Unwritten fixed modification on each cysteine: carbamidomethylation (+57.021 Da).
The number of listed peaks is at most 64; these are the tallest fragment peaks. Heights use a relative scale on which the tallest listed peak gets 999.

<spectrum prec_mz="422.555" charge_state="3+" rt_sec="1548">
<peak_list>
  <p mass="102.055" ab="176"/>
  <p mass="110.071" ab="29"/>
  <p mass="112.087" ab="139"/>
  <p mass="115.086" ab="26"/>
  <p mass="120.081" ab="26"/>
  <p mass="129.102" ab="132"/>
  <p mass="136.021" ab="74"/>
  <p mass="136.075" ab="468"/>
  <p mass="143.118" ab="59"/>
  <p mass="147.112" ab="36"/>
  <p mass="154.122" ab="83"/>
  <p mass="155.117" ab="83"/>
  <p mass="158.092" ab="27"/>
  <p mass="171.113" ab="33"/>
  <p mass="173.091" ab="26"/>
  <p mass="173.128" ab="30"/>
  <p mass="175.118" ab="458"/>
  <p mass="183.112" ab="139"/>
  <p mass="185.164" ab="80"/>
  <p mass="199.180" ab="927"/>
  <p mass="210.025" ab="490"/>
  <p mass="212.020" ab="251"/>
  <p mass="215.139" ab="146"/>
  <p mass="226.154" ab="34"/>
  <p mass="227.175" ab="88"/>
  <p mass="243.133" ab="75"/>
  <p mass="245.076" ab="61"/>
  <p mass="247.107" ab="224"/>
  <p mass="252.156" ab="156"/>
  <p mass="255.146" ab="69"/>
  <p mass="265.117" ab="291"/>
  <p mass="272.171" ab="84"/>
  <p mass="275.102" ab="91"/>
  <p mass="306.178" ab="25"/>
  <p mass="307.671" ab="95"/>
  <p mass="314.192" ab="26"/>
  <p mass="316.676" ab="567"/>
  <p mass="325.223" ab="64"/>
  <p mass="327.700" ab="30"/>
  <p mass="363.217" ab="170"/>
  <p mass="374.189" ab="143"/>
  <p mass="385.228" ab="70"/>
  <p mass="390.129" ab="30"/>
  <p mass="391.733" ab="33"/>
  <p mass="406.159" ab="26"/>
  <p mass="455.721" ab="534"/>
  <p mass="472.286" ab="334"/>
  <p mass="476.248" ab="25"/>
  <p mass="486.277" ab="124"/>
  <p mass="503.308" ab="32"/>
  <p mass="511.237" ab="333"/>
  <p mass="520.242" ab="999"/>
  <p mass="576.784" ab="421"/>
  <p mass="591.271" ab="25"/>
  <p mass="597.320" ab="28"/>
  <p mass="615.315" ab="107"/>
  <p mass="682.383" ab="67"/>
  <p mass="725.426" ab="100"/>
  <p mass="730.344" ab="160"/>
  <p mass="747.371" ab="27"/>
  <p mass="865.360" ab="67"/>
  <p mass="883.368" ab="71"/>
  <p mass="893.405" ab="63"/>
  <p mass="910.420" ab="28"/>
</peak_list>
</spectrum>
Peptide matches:
1. LIEYDETARR	very high, 99%
Matched intensity: 65%
Explained peaks:
  102.055 imm(E)
  112.087 imm(R-NH3)
  136.075 imm(Y)
  158.092 y1-NH3
  173.091 int. TA
  175.118 y1
  199.180 a2
  215.139 int. IE-CO
  227.175 b2
  243.133 int. IE
  245.076 int. DE
  252.156 y4 2+
  307.671 y5-H2O 2+
  314.192 y2-NH3
  316.676 y5 2+
  374.189 y6 2+
  385.228 y3-NH3
  455.721 y7 2+
  486.277 y4-NH3
  503.308 y4
  511.237 y8-H2O 2+
  520.242 y8 2+
  576.784 y9 2+
  615.315 y5-NH3
  730.344 y6-NH3
  747.371 y6
  893.405 y7-NH3

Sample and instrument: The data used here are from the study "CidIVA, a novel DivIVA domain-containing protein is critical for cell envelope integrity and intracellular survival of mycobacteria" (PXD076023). The sample: organism: Mycobacterium smegmatis; material: cell lysate immunoprecipitate; treatment: anti-FLAG pull-down; time: 12 h growth. The digesting enzyme was trypsin. How were the spectra acquired? On orbitrap, using HCD.